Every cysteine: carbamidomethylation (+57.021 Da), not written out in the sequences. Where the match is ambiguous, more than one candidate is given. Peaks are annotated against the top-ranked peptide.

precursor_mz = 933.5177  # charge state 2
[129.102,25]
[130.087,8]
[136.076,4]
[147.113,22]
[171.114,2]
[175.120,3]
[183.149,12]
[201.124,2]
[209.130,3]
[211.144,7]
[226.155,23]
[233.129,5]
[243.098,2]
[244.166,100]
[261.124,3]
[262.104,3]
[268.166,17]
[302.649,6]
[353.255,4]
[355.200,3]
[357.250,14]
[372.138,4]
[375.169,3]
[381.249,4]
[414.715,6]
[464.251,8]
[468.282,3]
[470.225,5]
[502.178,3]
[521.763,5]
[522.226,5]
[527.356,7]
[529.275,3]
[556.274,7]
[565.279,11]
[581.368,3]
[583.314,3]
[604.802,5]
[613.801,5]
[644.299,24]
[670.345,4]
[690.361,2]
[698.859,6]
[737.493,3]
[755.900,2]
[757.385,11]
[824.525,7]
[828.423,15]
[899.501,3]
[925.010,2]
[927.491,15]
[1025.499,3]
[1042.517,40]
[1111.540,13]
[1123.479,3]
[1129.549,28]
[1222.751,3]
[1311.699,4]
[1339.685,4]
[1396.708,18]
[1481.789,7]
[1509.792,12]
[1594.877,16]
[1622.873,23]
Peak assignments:
129.102 → y1-H2O
130.087 → y1-NH3
147.113 → y1
171.114 → internal AV
183.149 → internal PI-CO
211.144 → internal PI
226.155 → y2-H2O
244.166 → y2
268.166 → internal PIG
355.200 → internal SPIG
357.250 → y3
381.249 → internal PIGL
464.251 → b9++
521.763 → b10++
527.356 → y5
529.275 → b5
556.274 → b11-H2O++
565.279 → b11++
604.802 → b12-H2O++
613.801 → b12++
644.299 → b6
670.345 → b13++
698.859 → b14++
737.493 → y7
757.385 → b7
824.525 → y8
828.423 → b8
899.501 → a9
925.010 → precursor-NH3++
927.491 → b9
1025.499 → b10-NH3
1042.517 → b10
1111.540 → b11-H2O
1129.549 → b11
1222.751 → y12
1311.699 → a13
1339.685 → b13
1396.708 → b14
1481.789 → a15
1509.792 → b15
1594.877 → a16
1622.873 → b16
Likeliest peptide: RVSGEDIAVDSPIGLLPK [0.99]
Formula: C82H140N22O27; Mass error: -2.7 ppm; Cleavages seen: 13 of 17; Measured neutral mass: 1865.021 Da; Order not shown by the fragments: R1-E5

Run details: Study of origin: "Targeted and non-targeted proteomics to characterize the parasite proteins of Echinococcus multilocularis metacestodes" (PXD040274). Derived from Echinococcus multilocularis. Conditions of this sample: material: metacestode vesicle tissue; method: nanoLC C18, Q Exactive, data-dependent label-free. Enzymatic digestion was performed using trypsin. Fragmentation was done with HCD.